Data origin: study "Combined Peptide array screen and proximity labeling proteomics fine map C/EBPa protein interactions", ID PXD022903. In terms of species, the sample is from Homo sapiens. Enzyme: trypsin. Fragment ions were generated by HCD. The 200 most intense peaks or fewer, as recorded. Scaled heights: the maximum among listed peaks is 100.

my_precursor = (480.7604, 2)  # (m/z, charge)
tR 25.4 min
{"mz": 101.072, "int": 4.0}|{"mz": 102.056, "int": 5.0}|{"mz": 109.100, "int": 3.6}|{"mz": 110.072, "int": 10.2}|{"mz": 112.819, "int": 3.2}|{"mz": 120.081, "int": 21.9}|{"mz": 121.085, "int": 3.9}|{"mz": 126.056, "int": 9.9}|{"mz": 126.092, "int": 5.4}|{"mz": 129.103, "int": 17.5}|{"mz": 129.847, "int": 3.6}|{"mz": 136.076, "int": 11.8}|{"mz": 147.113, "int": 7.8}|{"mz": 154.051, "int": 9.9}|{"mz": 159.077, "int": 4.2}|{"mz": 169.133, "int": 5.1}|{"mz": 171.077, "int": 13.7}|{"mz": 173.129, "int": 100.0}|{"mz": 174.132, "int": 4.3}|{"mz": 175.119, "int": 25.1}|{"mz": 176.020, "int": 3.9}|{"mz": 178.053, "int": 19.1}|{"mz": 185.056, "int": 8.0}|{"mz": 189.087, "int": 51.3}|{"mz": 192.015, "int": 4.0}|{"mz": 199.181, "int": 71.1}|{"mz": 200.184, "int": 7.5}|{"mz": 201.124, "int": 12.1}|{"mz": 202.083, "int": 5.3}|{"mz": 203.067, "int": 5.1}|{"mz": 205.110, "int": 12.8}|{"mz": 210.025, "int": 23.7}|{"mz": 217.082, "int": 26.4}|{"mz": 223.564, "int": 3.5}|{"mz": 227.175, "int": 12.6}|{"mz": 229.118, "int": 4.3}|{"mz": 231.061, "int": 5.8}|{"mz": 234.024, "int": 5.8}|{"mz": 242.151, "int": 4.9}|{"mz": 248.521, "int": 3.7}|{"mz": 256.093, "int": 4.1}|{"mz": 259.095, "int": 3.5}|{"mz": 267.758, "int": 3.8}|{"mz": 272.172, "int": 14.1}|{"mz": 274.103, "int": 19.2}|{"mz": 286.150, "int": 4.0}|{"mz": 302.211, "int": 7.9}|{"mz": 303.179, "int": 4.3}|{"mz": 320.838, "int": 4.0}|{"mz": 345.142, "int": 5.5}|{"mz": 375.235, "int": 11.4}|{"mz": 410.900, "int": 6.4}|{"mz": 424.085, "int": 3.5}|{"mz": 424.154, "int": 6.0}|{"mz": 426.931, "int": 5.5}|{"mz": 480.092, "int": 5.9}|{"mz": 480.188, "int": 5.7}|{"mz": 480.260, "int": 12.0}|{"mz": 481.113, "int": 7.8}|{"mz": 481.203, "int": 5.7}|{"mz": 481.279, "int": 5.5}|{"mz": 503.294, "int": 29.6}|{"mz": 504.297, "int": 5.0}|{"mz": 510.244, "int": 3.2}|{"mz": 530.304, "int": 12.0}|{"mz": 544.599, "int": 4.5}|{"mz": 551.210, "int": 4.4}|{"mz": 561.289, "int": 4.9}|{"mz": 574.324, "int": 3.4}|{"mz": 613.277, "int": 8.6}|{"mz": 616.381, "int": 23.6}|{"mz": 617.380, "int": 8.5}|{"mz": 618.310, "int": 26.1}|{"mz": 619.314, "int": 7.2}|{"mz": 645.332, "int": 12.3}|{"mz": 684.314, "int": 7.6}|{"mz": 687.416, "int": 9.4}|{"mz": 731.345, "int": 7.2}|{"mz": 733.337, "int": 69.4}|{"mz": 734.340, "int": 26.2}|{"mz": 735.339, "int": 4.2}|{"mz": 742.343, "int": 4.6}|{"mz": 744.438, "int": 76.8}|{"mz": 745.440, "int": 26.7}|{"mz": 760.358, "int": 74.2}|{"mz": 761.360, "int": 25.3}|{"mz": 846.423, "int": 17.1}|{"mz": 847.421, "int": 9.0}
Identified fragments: 175.12 is y1; 375.24 is y3; 503.29 is y4; 616.38 is y5; 687.42 is y6; 744.44 is y7; 217.08 is b2; 274.10 is b3; 345.14 is b4; 256.09 is b3-H2O; 189.09 is a2; 242.15 is internal GAI; 101.07 is Q immonium; 102.06 is E immonium; 504.30 is y4 isotope; 617.38 is y5 isotope; 745.44 is y7 isotope
First choice: SEGAIQSLR 0.99
PTMs: none | Elemental formula: C39H69N13O15 | Mass error: +2.7 ppm | Intensity explained: 28% | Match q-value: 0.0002 | Protein: Unhealthy ribosome biogenesis protein 2 homolog (URB2, Q14146) | Location: 693-701 | Neutral mass: 959.506 Da | Residues whose order the peaks leave open: S1-E2, S7-L8